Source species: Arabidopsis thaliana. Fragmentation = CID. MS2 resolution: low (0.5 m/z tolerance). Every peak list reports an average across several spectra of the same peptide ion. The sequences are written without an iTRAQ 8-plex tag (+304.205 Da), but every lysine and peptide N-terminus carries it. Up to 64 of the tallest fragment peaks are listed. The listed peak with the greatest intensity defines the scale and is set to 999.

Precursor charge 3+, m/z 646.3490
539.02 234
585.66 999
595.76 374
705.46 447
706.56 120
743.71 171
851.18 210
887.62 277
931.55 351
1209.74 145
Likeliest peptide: SAIELSTSDYDK, probability 60%; alternatively none of these, probability 40%
Fragment ions:
539.02 234 n/a
585.66 999 n/a
595.76 374 b9-H2O^2
705.46 447 b4
706.56 120 b4 M+1
743.71 171 b11^2
851.18 210 n/a
887.62 277 b6-H2O
931.55 351 y5
1209.74 145 n/a